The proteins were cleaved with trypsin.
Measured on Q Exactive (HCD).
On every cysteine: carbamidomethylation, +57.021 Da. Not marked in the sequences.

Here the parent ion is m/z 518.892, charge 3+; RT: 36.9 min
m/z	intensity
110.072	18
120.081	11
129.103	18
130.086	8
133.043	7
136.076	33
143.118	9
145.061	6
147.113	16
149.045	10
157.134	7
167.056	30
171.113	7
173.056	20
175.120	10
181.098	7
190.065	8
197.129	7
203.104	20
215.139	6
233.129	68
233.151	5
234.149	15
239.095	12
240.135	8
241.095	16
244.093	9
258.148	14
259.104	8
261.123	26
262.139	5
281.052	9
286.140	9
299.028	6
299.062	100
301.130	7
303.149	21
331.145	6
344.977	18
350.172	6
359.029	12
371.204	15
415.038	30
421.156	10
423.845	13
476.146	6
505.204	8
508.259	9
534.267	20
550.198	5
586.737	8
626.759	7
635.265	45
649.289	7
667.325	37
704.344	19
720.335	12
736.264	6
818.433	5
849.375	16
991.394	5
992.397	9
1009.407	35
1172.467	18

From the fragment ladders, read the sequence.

Converting the precursor at m/z 518.892 (3+) to neutral mass gives 1553.654 Da.

y ladder from the C-terminus, baseline water + proton = 19.018:
y1 147.113: +128.095 = K
y3 371.204: +224.091 = possibly H + S (order not shown)
y4 534.267: +163.063 = Y
y5 649.289: +115.022 = D
y6 720.335: +71.046 = A
y7 849.375: +129.040 = E
y8 1009.407: +160.032 = C(+57.02)
y9 1172.467: +163.060 = Y
How far from the last y ion to MH+? 382.19 = a stretch that the mass alone does not identify

b ions, from the N-terminus, starting at a proton (1.007):
b2 173.056: +172.049 = possibly D + G (order not shown)
b3 286.140: +113.084 = L/I

b 286.140 plus y 1172.467 differs from the neutral mass plus two protons by 97.06 = P

Result: (172.049 Da)LPYCEADY(224.091 Da)K, incomplete where a mass is shown. L is written for L/I.

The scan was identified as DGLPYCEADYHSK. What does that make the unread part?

Gap 172.049 -> DG (172.048)
Gap 224.091 -> HS (224.091)
Whole peptide: calculated 1553.646 Da, measured 1553.654.

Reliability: 99%
Peak labels: y1 = 147.113; y3 = 371.204; y4 = 534.267; y5 = 649.289; y6 = 720.335; y7 = 849.375; y8 = 1009.407; y8²⁺ = 505.204; y9 = 1172.467; y9²⁺ = 586.737; y10²⁺ = 635.265; y10³⁺ = 423.845; b2 = 173.056; b3 = 286.140; y1-H2O = 129.103; y1-NH3 = 130.086; y8-H2O = 991.394; a2 = 145.061; a3 = 258.148; int PYC = 421.156; int CEAD = 476.146; int PYCE = 550.198; int PYCEAD = 736.264; imm(H) = 110.072; imm(C(cam)) = 133.043; imm(Y) = 136.076